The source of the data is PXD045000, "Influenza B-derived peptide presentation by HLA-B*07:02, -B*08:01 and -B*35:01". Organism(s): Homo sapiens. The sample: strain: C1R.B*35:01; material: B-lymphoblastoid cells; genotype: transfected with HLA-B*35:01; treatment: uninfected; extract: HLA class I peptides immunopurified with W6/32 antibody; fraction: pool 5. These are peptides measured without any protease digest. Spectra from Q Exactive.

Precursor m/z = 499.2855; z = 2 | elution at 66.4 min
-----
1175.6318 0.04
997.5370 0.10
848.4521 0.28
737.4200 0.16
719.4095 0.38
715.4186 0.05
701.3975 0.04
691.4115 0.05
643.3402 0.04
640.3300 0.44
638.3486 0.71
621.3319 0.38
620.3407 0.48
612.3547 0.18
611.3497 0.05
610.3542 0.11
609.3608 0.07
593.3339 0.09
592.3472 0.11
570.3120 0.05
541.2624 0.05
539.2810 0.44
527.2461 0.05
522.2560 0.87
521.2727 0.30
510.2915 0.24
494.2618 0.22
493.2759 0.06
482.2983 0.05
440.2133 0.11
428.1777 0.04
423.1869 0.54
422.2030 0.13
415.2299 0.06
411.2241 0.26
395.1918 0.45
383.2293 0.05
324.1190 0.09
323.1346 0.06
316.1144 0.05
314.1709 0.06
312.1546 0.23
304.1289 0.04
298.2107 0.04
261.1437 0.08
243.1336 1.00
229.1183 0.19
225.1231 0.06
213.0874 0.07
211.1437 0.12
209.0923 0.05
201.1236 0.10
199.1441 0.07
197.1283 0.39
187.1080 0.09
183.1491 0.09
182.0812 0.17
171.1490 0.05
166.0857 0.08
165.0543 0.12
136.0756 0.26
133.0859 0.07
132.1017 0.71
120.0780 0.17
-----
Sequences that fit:
1. QPDVVVVEL, probability 0.99
Elemental formula: C45H76N10O15 | Calculated monoisotopic mass: 996.5492 Da | Precursor mass error: +7.3 ppm | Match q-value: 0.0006 | Residues whose order the peaks leave open: Q1-V4
Fragment annotation: y1 132.10, y2 261.14, b4 440.21, b5 539.28, b6 638.35, b7 737.42, y2-H2O 243.13, b2-NH3 209.09, b3-H2O 323.13, b3-NH3 324.12, b4-H2O 422.20, b4-NH3 423.19, b5-H2O 521.27, b5-NH3 522.26, b6-H2O 620.34, b7-H2O 719.41, b8-H2O 848.45, a6 610.35, VV-CO internal 171.15, VV internal 199.14, VE-CO internal 201.12, PD internal 213.09, VE internal 229.12, VVV internal 298.21, PDV internal 312.15, DVV internal 314.17, PDVV internal 411.22, PDVVV internal 510.29, PDVVVV internal 609.36